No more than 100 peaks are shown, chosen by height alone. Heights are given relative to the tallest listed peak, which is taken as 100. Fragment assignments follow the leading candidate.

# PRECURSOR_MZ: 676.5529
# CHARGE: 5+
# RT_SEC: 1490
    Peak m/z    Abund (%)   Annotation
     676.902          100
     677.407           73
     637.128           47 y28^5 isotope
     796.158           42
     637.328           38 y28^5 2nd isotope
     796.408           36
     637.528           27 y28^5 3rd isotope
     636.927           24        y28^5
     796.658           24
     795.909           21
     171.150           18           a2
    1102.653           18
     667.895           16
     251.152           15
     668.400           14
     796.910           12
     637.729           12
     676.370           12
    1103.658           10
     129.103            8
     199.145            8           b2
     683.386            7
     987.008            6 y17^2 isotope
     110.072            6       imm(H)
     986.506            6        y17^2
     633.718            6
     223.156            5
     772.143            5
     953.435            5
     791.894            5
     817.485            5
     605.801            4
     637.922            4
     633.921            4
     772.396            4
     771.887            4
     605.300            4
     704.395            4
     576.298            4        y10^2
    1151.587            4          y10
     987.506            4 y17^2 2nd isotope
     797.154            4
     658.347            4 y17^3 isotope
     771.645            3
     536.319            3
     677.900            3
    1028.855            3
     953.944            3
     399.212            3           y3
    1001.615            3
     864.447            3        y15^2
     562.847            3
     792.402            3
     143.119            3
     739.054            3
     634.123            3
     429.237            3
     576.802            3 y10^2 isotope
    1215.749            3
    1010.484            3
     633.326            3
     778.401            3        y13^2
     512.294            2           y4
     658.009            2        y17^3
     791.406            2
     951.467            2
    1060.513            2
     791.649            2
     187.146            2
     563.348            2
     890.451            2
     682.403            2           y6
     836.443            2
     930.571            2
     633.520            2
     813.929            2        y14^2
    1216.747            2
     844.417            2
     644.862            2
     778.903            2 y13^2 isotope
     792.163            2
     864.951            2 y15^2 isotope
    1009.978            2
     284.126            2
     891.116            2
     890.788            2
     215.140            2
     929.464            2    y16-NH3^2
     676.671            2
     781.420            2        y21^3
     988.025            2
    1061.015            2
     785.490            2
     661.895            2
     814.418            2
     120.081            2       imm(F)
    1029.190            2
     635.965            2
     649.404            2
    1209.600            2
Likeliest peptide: VVPGEQTYYKGGKPFTAFEKPENEGLIHSR
P(correct): 90%
Elemental formula: C154H232N40O46
Monoisotopic mass: 3377.7044 Da
Mass error: +7.0 ppm
Share of listed intensity explained: 28%
Bond coverage: 10 of 29
Protein match: succinate dehydrogenase (C3Y92_04765, A0A4P6HHJ3)
Protein positions: 110-139
Another precursor seems to contribute: HLTAILSATGQLK/2 at m/z 676.90, with b2 251.152, b5 536.319, b6 649.404, y7 704.395, y8 817.485, y9 930.571, y11 1102.653

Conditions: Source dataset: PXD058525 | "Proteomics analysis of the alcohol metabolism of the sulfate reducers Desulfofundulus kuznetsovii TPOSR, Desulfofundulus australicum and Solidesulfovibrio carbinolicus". The sample: material: cells; genotype: wild type; treatment: electron donor: methanol; dose: 20 mM; medium: sulfate basal medium with cobalt and vitamin B12; time: mid-exponential phase. Digestion: trypsin. Instrument: Orbitrap Exploris 480; fragmentation: HCD.